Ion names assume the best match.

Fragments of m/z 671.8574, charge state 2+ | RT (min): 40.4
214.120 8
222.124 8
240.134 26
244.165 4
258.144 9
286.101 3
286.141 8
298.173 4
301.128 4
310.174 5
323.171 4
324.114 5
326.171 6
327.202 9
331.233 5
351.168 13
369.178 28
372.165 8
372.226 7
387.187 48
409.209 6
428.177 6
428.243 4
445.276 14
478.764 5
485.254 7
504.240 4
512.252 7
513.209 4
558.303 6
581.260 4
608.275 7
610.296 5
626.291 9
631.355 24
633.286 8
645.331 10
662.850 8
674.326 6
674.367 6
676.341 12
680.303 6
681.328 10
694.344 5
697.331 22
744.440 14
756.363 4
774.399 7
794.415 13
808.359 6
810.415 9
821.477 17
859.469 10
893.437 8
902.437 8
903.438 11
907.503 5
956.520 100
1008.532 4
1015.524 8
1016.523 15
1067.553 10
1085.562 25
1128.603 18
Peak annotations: 240.134 -> b2-H2O | 258.144 -> b2 | 301.128 -> internal-WN | 326.171 -> internal-PDI | 331.233 -> y3 | 369.178 -> b3-H2O | 372.165 -> internal-WNA | 387.187 -> b3 | 445.276 -> y4 | 478.764 -> y8++ | 485.254 -> internal-IWNA | 512.252 -> internal-PDIW | 581.260 -> b5-H2O | 626.291 -> internal-PDIWN | 631.355 -> y5 | 662.850 -> prec-H2O++ | 694.344 -> b6-H2O | 697.331 -> internal-PDIWNA | 744.440 -> y6 | 859.469 -> y7 | 956.520 -> y8 | 1067.553 -> y9-H2O | 1085.562 -> y9
Best candidate: EKEPDIWNAIK
Probability correct: 0.90
Mods: none; Theoretical neutral mass: 1341.6929 Da; Bond coverage: 7 of 10; Observed mass: 1341.700 Da
Probably co-isolated: NVIIEQSWGAPK (2+), giving 214.120 -> b2 | 244.165 -> y2 | 327.202 -> b3 | 372.226 -> y4 | 558.303 -> y5 | 645.331 -> y6 | 902.437 -> y8 | 1015.524 -> y9 | 1128.603 -> y10

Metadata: Organism of origin: Arabidopsis thaliana. Sample details: extract: IgG bead affinity purification, in-gel tryptic digest. Digestion protease: trypsin. Note that the instrument was maXis.